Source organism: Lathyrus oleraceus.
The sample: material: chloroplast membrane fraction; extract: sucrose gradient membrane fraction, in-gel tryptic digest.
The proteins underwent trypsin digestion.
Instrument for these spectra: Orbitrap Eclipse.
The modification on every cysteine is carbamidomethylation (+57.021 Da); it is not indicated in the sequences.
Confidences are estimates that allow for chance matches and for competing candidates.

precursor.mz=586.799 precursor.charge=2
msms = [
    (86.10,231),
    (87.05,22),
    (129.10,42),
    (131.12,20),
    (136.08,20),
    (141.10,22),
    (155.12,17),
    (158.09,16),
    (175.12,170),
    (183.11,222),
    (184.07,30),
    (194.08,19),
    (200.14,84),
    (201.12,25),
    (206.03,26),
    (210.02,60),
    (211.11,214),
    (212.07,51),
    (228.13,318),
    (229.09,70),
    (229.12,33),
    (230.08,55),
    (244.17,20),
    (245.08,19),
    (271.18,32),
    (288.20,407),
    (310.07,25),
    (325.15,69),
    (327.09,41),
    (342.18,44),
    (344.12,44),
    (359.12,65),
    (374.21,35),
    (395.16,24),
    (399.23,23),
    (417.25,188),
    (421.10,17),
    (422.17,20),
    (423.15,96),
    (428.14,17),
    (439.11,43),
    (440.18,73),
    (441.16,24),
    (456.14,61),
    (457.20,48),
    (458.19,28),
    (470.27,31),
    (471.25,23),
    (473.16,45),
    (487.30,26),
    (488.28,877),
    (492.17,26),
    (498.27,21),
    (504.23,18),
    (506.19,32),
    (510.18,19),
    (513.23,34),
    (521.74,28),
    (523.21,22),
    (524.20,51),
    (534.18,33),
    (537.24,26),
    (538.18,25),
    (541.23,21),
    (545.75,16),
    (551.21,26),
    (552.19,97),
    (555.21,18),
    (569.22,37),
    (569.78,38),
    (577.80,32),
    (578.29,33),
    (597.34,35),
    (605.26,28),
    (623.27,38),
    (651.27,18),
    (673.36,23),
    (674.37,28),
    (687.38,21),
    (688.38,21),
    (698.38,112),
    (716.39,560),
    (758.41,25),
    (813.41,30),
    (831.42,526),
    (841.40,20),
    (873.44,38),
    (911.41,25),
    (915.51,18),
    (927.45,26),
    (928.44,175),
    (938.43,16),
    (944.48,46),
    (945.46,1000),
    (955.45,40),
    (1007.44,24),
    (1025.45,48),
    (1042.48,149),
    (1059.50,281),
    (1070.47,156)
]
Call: LNNDEVAELR
Match confidence: confident
Competing matches: -
PTMs: none; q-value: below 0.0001; Organism: Pisum sativum; Neutral mass: 1171.583 Da; Residues whose order the peaks leave open: E5-V6
Ions assigned: y8 = 945.46, y4 = 488.28, y6 = 716.39, y7 = 831.42, y2 = 288.20, b2 = 228.13, y9 = 1059.50, imm(L/I) = 86.10, b2-NH3 = 211.11, y3 = 417.25, y8-NH3 = 928.44, y1 = 175.12, y9-NH3 = 1042.48, y6-H2O = 698.38, a2 = 200.14, b4-NH3 = 440.18, internal NN = 229.09, b3-NH3 = 325.15, internal NDE = 359.12, internal ND = 230.08, b4 = 457.20, internal NNDE = 473.16, b3 = 342.18, internal NND = 344.12, b5-NH3 = 569.22, precursor-NH3 2+ = 578.29, internal EV = 229.12, y2-NH3 = 271.18, y4-H2O = 470.27, y7-H2O = 813.41, y9-NH3 2+ = 521.74, internal NDEV = 458.19, y8-H2O = 927.45, internal EV-CO = 201.12, y4-NH3 = 471.25, y3-H2O = 399.23, imm(N) = 87.05, internal DE = 245.08, y1-NH3 = 158.09